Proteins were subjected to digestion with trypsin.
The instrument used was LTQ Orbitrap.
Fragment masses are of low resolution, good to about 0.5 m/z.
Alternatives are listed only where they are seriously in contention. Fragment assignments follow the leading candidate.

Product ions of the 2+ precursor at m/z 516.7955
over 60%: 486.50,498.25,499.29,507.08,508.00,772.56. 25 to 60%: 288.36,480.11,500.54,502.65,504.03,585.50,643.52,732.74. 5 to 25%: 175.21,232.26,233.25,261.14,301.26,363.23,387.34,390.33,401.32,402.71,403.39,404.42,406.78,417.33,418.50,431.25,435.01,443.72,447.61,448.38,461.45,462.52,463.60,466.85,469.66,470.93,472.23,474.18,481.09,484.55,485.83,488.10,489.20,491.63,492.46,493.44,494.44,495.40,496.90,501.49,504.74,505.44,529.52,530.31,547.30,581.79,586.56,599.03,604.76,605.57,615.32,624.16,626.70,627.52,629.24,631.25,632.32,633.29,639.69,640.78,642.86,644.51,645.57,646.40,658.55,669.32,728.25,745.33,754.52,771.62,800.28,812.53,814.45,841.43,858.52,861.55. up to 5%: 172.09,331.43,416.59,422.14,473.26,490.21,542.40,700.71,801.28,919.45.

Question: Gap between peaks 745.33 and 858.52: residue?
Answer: Spacing 113.19 -> leucine or isoleucine (L/I), residue mass 113.08.

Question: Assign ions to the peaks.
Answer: {"175.21": "y1 +R", "288.36": "y2 +I", "387.34": "y3 +V", "486.50": "y4 +V", "585.50": "y5 +V", "732.74": "y6 +F", "861.55": "y7 +E", "172.09": "b2 +GN", "301.26": "b3 +E", "547.30": "b5 +FV", "646.40": "b6 +V", "745.33": "b7 +V", "858.52": "b8 +I", "431.25": "b4-NH3 or y7++", "586.56": "y5 M+1"}

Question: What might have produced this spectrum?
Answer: GNEFVVVIR (prob. 99%)

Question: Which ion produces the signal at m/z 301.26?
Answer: Peak m/z 301.26 -> b3: the first 3 residues (GNE), charge 1+.

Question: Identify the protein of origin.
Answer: Multisubstrate pseudouridine synthase 7 (PUS7, Q08647), residues 304 to 312.

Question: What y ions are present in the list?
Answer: y1, y2, y3, y4, y5, y6 and y7.